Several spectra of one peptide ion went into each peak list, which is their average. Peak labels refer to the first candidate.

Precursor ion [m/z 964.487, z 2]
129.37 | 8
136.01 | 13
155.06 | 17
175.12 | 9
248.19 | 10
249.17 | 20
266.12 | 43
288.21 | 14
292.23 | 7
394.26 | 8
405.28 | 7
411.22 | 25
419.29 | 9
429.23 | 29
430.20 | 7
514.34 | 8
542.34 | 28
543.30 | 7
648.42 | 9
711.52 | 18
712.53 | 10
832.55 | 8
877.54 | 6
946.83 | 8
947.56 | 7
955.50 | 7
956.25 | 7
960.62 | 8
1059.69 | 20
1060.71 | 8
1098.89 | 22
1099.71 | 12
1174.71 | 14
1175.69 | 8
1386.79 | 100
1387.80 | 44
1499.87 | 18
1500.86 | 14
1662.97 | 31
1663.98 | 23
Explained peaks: [(136.01, "imm. Y"), (175.12, "y1"), (248.19, "b2-H2O"), (249.17, "b2-NH3"), (266.12, "b2"), (411.22, "b3-H2O"), (419.29, "y3"), (429.23, "b3"), (430.20, "b3 isotope"), (514.34, "a4"), (542.34, "b4"), (543.30, "b4 isotope"), (648.42, "y5"), (832.55, "y7"), (877.54, "b15++"), (955.50, "precursor-H2O++"), (960.62, "y8"), (1059.69, "y9"), (1060.71, "y9 isotope"), (1174.71, "y10"), (1175.69, "y10 isotope"), (1386.79, "y12"), (1387.80, "y12 isotope"), (1499.87, "y13"), (1500.86, "y13 isotope"), (1662.97, "y14"), (1663.98, "y14 isotope")]
Peptide call: HQYLPDDVQAIQTPFR, probability 99%
Modifications: none; Formula: C87H130N24O26; Stretches of unproven order: H1-Q2, P5-D6, A10-I11, Q12-T13, P14-F15

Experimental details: Species of origin: Zea mays. Fragmentation type: HCD. Fragments were measured at unit resolution, so match them within 0.5 m/z.